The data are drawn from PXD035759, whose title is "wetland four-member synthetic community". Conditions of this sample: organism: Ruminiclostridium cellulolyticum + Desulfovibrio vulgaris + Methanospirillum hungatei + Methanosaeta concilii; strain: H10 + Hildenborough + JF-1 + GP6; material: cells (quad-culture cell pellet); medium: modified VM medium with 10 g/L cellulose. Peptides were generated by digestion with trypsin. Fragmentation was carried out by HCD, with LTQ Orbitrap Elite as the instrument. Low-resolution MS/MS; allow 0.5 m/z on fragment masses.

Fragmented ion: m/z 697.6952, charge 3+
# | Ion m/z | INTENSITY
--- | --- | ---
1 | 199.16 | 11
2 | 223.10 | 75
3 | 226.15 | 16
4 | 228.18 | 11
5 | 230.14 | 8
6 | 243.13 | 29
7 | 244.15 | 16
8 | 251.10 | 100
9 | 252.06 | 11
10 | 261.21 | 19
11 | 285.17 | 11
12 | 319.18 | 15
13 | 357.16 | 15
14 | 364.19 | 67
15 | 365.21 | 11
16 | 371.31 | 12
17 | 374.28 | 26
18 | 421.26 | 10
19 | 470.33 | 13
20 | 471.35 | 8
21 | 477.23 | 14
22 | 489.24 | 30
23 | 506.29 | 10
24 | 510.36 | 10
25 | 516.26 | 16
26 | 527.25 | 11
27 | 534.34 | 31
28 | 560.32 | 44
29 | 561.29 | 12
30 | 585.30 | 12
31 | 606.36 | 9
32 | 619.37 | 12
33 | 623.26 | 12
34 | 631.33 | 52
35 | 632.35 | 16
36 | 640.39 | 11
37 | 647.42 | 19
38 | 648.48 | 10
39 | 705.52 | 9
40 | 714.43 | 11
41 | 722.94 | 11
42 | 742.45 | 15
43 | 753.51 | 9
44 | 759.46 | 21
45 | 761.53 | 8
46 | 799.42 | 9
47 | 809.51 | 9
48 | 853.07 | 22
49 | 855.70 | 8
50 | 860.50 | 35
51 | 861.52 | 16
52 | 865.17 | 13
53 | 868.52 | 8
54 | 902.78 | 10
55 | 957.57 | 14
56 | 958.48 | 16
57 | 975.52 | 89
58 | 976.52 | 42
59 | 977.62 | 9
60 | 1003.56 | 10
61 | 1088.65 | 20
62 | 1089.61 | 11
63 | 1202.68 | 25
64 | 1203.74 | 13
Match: SYILGINQNIDTQAADLNK [very strong, 99%]
PTMs: none
Error: -0.3 ppm
Explained intensity: 67%
Backbone bonds with an ion: 16 of 18
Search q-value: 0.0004
Protein: cellulase (Ccel_2337, B8I5D7)
Location: 495-513
Measured neutral mass: 2090.064 Da
Residues the ladder does not order: S1-Y2, N18-K19
Fragment assignments:
223.10  a2
251.10  b2
261.21  y2
364.19  b3
365.21  b3 isotope
374.28  y3
477.23  b4
489.24  y4
506.29  a5
534.34  b5
560.32  y5
561.29  y5 isotope
631.33  y6
632.35  y6 isotope
647.42  b6
648.48  b6 isotope
722.94  y13(2+)
742.45  y7-NH3
759.46  y7
761.53  b7
855.70  y16-H2O(2+)
860.50  y8
958.48  y9-NH3
975.52  y9
976.52  y9 isotope
1003.56  b9
1088.65  y10
1089.61  y10 isotope
1202.68  y11
1203.74  y11 isotope